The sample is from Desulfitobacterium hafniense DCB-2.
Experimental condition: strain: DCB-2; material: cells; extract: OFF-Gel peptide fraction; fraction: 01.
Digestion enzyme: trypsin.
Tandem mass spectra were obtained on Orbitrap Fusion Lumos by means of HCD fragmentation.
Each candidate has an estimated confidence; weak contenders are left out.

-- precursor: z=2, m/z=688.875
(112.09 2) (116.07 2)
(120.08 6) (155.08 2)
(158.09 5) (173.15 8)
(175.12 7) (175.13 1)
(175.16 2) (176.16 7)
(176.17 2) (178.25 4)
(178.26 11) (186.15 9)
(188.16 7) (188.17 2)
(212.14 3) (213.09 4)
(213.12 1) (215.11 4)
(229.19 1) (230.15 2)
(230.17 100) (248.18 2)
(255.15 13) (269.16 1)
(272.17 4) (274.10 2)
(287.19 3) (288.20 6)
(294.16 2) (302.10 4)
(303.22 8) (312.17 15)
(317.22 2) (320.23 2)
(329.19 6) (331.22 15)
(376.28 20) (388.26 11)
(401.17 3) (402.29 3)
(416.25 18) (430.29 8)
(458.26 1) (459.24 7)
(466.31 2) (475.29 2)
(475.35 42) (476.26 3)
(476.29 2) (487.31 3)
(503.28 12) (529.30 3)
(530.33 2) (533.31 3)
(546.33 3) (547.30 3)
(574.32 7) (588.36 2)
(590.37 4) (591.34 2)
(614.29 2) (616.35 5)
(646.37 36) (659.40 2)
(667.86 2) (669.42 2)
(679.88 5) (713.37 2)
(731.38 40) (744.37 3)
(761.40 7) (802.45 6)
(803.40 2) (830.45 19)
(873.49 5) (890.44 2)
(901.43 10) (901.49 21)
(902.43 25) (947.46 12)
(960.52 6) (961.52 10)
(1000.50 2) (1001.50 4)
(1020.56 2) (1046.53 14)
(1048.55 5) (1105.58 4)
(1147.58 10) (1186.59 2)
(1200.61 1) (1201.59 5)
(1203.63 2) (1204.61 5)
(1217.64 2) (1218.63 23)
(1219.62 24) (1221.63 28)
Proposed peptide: [TMT6plex]-TVGEDVAFGPR
Confidence: secure, 99%
Not ruled out: n/a
Modified residues: a TMT 6/10/11-plex tag on the N-terminus
Elemental formula: C58[13C]4H98N15[15N]O19
Monoisotopic mass: 1375.7299 Da
Matched intensity: 50%
Bond coverage: 10 of 10
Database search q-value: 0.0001
Taxon: Desulfitobacterium hafniense
Neutral mass: 1375.735 Da
Residues the ladder does not order: none
Peak identities: 175.12 [y1], 272.17 [y2], 329.19 [y3], 476.26 [y4], 547.30 [y5], 646.37 [y6], 761.40 [y7], 890.44 [y8], 947.46 [y9], 1046.53 [y10], 331.22 [b1], 430.29 [b2], 487.31 [b3], 616.35 [b4], 731.38 [b5], 830.45 [b6], 901.49 [b7], 1048.55 [b8], 1105.58 [b9], 158.09 [y1-17], 255.15 [y2-17], 312.17 [y3-17], 459.24 [y4-17], 744.37 [y7-17], 713.37 [b5-18], 303.22 [a1], 402.29 [a2], 588.36 [a4], 802.45 [a6], 873.49 [a7], 1020.56 [a8], 302.10 [internal-GED], 401.17 [internal-VGED], 112.09 [imm. R-17], 120.08 [imm. F], 230.17 [intact tag]